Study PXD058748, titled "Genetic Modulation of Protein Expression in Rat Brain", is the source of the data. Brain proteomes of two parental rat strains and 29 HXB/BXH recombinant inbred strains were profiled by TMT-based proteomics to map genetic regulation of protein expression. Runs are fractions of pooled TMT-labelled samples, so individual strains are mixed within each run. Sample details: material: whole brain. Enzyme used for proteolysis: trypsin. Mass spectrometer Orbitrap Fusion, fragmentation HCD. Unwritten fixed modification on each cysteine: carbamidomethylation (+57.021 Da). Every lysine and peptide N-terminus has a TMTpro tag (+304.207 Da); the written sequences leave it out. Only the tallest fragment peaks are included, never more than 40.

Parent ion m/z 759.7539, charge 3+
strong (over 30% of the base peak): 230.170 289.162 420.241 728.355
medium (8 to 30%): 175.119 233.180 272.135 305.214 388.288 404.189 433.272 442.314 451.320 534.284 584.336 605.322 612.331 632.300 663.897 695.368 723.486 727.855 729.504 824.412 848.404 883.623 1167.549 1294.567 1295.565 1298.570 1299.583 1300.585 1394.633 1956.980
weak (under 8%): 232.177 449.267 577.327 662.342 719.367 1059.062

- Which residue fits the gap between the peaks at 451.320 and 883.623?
  For a gap of 432.303, the match is lysine (K) with a TMTpro tag, with residue mass 432.302.

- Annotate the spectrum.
  tag ion (305.214) | b1 (420.241) | y2^2 (442.314) | y1 (451.320) | b2 (534.284) | a3 (577.327) | b3 (605.322) | b4 (662.342) | b5 (719.367) | b6 (848.404) | y2 (883.623) | b11 (1394.633)

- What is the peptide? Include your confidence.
  DNAGGETQTTDKK
Certainty: 0.99